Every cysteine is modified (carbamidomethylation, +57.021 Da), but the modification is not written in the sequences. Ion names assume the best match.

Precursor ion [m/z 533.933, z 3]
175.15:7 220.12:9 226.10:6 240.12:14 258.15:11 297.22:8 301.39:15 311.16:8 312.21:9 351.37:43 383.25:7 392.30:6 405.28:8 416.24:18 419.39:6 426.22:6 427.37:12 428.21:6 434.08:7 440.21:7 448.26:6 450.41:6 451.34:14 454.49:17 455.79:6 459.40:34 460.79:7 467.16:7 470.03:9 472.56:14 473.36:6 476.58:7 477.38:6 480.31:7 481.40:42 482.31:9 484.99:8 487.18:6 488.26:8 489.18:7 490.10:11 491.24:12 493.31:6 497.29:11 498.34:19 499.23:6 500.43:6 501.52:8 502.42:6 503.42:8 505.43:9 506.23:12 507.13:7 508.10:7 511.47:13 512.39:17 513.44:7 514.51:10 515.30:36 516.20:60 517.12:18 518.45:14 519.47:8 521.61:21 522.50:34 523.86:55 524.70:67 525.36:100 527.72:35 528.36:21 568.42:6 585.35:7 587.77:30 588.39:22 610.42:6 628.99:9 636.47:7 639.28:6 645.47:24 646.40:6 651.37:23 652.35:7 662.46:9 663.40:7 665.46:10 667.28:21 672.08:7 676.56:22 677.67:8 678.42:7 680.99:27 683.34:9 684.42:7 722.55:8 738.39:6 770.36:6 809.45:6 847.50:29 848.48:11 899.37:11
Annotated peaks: y1 (175.15) | y4 (515.30) | y6^2+ (351.37) | y8^2+ (459.40) | y9^2+ (523.86) | y10^2+ (587.77) | y11^2+ (645.47) | y12^2+ (680.99) | y12^3+ (454.49) | b2 (240.12) | b3 (311.16) | b4 (426.22) | b6 (683.34) | b7 (770.36) | b8 (899.37) | y4-H2O or y13^3+ (497.29)
Assignment: [Gln->pyro-Glu]-QQADKESEVSPSRR (confidence 0.99)
Modified residues: cyclisation to pyroglutamate on the N-terminus; Chemical formula: C64H106N22O26; Calculated monoisotopic mass: 1598.7649 Da; Matched intensity: 23%; Observed mass: 1598.777 Da; Residues whose order the peaks leave open: Q1-Q2, V9-S10, P11-R13

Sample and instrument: Conditions of this sample: run type: standard; material: synthetic tryptic peptide pool. Instrument = Orbitrap Fusion ETD; fragmentation = CID. Fragment tolerance: 0.5 m/z. No biological sample was used; the peptides were synthesised.